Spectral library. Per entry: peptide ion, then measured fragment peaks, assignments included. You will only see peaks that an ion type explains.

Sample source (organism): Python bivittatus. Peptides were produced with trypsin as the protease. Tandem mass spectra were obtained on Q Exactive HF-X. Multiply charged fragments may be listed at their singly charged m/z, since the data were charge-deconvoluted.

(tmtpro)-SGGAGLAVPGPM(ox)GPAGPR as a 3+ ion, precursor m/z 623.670
112.087 = 2% immonium R-NH3; 155.082 = 4% internal PG; 158.092 = 2% y1-NH3; 175.119 = 11% y1; 226.119 = 2% internal GPA; 245.095 = 2% internal PM(ox)
252.134 = 1% internal PGP; 272.172 = 1% y2; 302.117 = 1% internal GPM(ox); 305.214 = 8% intact tag; 329.193 = 2% y3; 392.247 = 3% b1
428.211 = 3% y9(2+); 428.712 = 3% y9(2+)+i; 444.737 = 2% y10-CH4SO(2+); 449.267 = 1% b2; 476.737 = 15% y10(2+); 497.285 = 4% y5
506.290 = 6% b3; 549.332 = 2% a4; 554.305 = 12% y6; 577.327 = 12% b4; 634.348 = 100% b5; 637.342 = 2% y7-CH4SO
701.340 = 3% y7; 719.438 = 7% a6; 734.394 = 9% y8-CH4SO; 747.433 = 46% b6; 790.475 = 3% a7; 791.415 = 9% y9-CH4SO
798.393 = 14% y8; 818.470 = 50% b7; 855.415 = 3% y9; 856.417 = 4% y9+i; 888.469 = 40% y10-CH4SO; 917.538 = 7% b8
952.467 = 17% y10
Certainty: 0.99

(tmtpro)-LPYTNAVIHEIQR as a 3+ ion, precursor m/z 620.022
110.072 = 23% immonium H; 112.087 = 2% immonium R-NH3; 136.076 = 10% immonium Y; 158.092 = 5% y1-NH3; 175.119 = 17% y1; 186.087 = 3% internal NA
198.087 = 3% internal TN-H2O; 216.098 = 7% internal TN; 223.155 = 2% internal IH-CO; 233.129 = 6% internal PY-CO; 239.114 = 2% internal HE-CO; 242.150 = 1% internal IQ
249.098 = 2% internal HE-H2O; 251.150 = 7% internal IH; 261.123 = 4% internal PY; 267.109 = 7% internal HE; 285.156 = 2% internal NAV; 286.151 = 3% y2-NH3
287.135 = 4% internal TNA; 303.178 = 4% y2; 305.214 = 14% intact tag; 344.160 = 9% internal PYT-H2O; 350.219 = 2% internal VIH; 362.170 = 2% internal PYT
380.193 = 10% internal IHE; 390.303 = 12% a1; 416.262 = 14% y3; 418.299 = 100% b1; 476.214 = 3% internal PYTN; 479.261 = 2% internal VIHE
493.277 = 1% internal IHEI; 508.252 = 3% internal HEIQ; 515.351 = 19% b2; 527.293 = 2% y4-H2O; 545.304 = 23% y4; 547.251 = 4% internal PYTNA
646.321 = 2% internal PYTNAV; 650.421 = 6% a3; 665.337 = 5% y5-NH3; 678.415 = 32% b3; 682.363 = 69% y5; 761.451 = 25% b4-H2O
778.419 = 2% y6-NH3; 779.463 = 18% b4; 795.448 = 56% y6; 875.495 = 10% b5-H2O; 893.506 = 14% b5; 894.515 = 22% y7
936.551 = 2% a6; 946.532 = 1% b6-H2O; 964.543 = 23% b6; 1062.567 = 1% y9-NH3; 1063.613 = 5% b7; 1079.594 = 13% y9
1176.695 = 2% b8; 1180.645 = 6% y10; 1343.706 = 2% y11; 1423.729 = 2% y12-NH3; 1440.761 = 11% y12
Certainty: 0.99

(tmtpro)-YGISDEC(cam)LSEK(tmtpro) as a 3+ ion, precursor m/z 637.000
136.076 = 2% immonium Y; 173.128 = 3% internal IS-CO; 175.071 = 3% internal SD-CO; 183.113 = 3% internal IS-H2O; 185.056 = 4% internal SD-H2O; 189.087 = 6% internal SE-CO
199.071 = 7% internal SE-H2O; 201.123 = 5% internal IS; 203.066 = 18% internal SD; 217.082 = 7% internal SE; 227.066 = 2% internal DE-H2O; 245.077 = 13% internal DE
246.127 = 13% internal C(cam)L-CO; 272.070 = 2% internal EC(cam)-H2O; 274.122 = 4% internal C(cam)L; 290.080 = 4% internal EC(cam); 305.214 = 17% intact tag; 314.098 = 14% internal SDE-H2O
332.109 = 10% internal SDE; 343.143 = 5% internal C(cam)LS-H2O; 361.154 = 3% internal C(cam)LS; 387.098 = 1% internal DEC(cam)-H2O; 405.107 = 2% internal DEC(cam); 440.283 = 5% a1
451.320 = 83% y1; 468.278 = 22% b1; 492.140 = 1% internal SDEC(cam); 525.300 = 55% b2; 562.352 = 14% y2-H2O; 580.363 = 45% y2
610.389 = 20% a3; 649.384 = 8% y3-H2O; 667.395 = 100% y3; 697.421 = 2% a4; 707.405 = 8% b4-H2O; 725.416 = 40% b4
762.469 = 3% y4-H2O; 780.479 = 16% y4; 822.432 = 8% b5-H2O; 840.443 = 67% b5; 923.484 = 1% y5-NH3; 940.510 = 2% y5
941.490 = 9% a6; 951.474 = 5% b6-H2O; 969.485 = 53% b6; 1101.521 = 11% a7; 1111.507 = 2% b7-H2O; 1129.516 = 20% b7
Certainty: 0.99

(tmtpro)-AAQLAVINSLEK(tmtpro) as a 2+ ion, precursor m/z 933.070
305.215 = 17% intact tag; 313.188 = 2% internal AQL; 315.167 = 1% internal INS; 348.257 = 8% a1; 376.252 = 28% b1; 447.289 = 20% b2
451.320 = 34% y1; 547.353 = 5% a3; 562.352 = 3% y2-H2O; 575.348 = 35% b3; 580.363 = 16% y2; 660.437 = 6% a4
688.432 = 31% b4; 693.447 = 10% y3; 731.472 = 2% a5; 759.469 = 47% b5; 762.469 = 1% y4-H2O; 780.479 = 15% y4
830.543 = 4% a6; 858.537 = 46% b6; 876.511 = 1% y5-H2O; 877.496 = 3% y5-NH3; 894.522 = 26% y5; 924.067 = 4% prec-H2O(2+)
943.626 = 2% a7; 971.622 = 20% b7; 990.580 = 2% y6-NH3; 1007.606 = 29% y6; 1057.672 = 1% a8; 1085.664 = 9% b8
1106.675 = 15% y7; 1154.685 = 2% b9-H2O; 1159.700 = 1% y8-H2O; 1172.697 = 7% b9; 1177.712 = 16% y8; 1267.772 = 3% b10-H2O
1285.782 = 2% b10; 1290.795 = 9% y9; 1414.822 = 7% b11; 1418.858 = 3% y10; 1489.897 = 6% y11; 1865.136 = 100% prec
Certainty: 0.99

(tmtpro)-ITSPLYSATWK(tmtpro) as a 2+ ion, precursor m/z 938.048
136.076 = 18% immonium Y; 159.092 = 6% immonium W; 183.149 = 8% internal PL-CO; 211.144 = 8% internal PL; 305.214 = 49% intact tag; 374.207 = 7% internal PLY
390.304 = 46% a1; 418.298 = 100% b1; 451.320 = 81% y1; 461.240 = 3% internal SPLY; 501.335 = 5% b2-H2O; 519.346 = 48% b2
578.383 = 11% a3; 588.368 = 17% b3-H2O; 606.378 = 60% b3; 637.399 = 52% y2; 685.421 = 4% b4-H2O; 738.447 = 46% y3
788.520 = 10% a5; 809.484 = 30% y4; 816.515 = 38% b5; 896.516 = 20% y5; 951.583 = 4% a6; 979.578 = 13% b6
1041.566 = 3% y6-H2O; 1048.599 = 8% b7-H2O; 1059.580 = 29% y6; 1066.611 = 21% b7; 1119.637 = 11% b8-H2O; 1137.648 = 19% b8
1172.664 = 4% y7; 1338.736 = 3% y9-H2O; 1406.762 = 5% b10-H2O; 1439.789 = 5% y10-H2O
Certainty: 0.99